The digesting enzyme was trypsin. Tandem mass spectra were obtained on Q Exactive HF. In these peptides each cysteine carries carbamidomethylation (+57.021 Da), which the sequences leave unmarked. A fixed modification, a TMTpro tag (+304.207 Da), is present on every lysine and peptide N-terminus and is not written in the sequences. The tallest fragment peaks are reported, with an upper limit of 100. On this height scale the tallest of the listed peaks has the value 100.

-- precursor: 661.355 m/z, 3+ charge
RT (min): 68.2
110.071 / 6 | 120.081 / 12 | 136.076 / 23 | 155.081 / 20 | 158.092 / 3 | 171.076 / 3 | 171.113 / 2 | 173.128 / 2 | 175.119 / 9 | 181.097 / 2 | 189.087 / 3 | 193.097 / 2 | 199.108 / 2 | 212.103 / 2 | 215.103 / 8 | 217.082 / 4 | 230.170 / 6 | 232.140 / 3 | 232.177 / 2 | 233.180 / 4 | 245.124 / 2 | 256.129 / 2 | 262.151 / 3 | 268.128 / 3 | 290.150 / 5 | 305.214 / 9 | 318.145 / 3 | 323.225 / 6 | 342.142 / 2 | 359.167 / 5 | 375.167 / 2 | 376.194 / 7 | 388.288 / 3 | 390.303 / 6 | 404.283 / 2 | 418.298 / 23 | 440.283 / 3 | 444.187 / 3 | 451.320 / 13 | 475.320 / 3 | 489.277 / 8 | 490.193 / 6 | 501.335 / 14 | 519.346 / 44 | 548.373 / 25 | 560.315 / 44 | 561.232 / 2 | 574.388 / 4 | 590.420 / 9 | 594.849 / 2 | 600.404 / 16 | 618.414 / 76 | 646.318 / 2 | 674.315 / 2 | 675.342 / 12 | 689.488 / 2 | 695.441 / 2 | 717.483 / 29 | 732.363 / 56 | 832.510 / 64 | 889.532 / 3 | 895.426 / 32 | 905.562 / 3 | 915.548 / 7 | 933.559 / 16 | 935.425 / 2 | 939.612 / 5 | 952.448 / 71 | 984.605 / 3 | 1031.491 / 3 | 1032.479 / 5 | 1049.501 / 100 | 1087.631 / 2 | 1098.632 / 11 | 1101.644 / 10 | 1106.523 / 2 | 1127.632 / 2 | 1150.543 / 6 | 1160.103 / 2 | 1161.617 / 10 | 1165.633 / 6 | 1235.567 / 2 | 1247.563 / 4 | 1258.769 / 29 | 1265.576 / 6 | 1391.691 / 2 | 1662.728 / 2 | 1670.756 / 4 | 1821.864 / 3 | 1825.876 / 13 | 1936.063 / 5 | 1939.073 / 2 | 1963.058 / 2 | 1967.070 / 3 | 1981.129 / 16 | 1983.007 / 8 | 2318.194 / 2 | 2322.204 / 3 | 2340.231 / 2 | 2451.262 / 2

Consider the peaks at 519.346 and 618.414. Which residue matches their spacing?
Taking the difference yields 99.068, in agreement with valine (V), residue mass 99.068.

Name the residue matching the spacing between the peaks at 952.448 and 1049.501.
Gap of 97.053 observed, consistent with residue mass 97.053 for proline (P).

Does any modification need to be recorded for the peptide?
No, none to report.

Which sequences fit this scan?
LTVVDTPGYGDAINSR (prob. 99%)

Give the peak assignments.
immonium Y: 136.076
internal-PG: 155.081
y1-NH3: 158.092
internal-TP-CO: 171.113
y1: 175.119
internal-TP-H2O: 181.097
internal-DT-CO: 189.087
internal-TP: 199.108
internal-VD: 215.103
internal-DT: 217.082
y2-NH3: 245.124
internal-TPG: 256.129
y2: 262.151
whole tag: 305.214
internal-PGY: 318.145
y3-NH3: 359.167
internal-PGYG: 375.167
y3: 376.194
a1: 390.303
b1: 418.298
y4: 489.277
internal-PGYGD: 490.193
b2-H2O: 501.335
b2: 519.346
y5: 560.315
internal-PGYGDA: 561.232
a3: 590.420
b3-H2O: 600.404
b3: 618.414
y13-NH3^2: 674.315
y6: 675.342
a4: 689.488
b4: 717.483
y7: 732.363
b5: 832.510
y8: 895.426
a6: 905.562
b6-H2O: 915.548
b6: 933.559
y9-NH3: 935.425
y9: 952.448
y10-H2O: 1031.491
y10-NH3: 1032.479
y10: 1049.501
b8: 1087.631
y11: 1150.543
y12-H2O: 1247.563
y12: 1265.576

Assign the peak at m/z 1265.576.
The ion observed at m/z 1265.576 is y12. It represents the last 12 residues (DTPGYGDAINSR), charge 1+.